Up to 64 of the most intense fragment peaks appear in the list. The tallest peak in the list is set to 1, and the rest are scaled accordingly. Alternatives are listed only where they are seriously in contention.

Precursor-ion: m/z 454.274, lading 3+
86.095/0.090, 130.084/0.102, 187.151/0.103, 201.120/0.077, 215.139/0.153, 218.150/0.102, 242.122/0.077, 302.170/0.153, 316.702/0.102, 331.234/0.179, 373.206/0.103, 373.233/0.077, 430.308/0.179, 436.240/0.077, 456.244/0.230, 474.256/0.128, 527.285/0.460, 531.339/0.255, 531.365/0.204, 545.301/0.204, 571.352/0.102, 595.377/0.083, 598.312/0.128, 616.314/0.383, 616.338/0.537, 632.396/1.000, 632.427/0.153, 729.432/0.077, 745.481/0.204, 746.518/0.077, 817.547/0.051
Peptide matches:
1. [Carbamidomethyl]-TTLTAAITTVLAK (0.75)
Annotated peaks: 218.150 = y2 | 331.234 = y3 | 430.308 = y4 | 632.396 = y6 | 316.702 = y6^2 | 745.481 = y7 | 373.206 = b3 | 474.256 = b4 | 545.301 = b5 | 616.338 = b6 | 130.084 = y1-17 | 201.120 = y2-17 | 456.244 = b4-18 | 527.285 = b5-18 | 598.312 = b6-18 | 215.139 = internal TL | 302.170 = internal TTV | 86.095 = imm L/I

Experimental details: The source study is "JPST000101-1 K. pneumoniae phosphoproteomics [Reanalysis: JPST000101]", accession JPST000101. The biological source of the sample is Klebsiella pneumoniae. Sample conditions: extract: phosphopeptide enrichment. The digest was prepared with trypsin. Source instrument: TripleTOF 5600.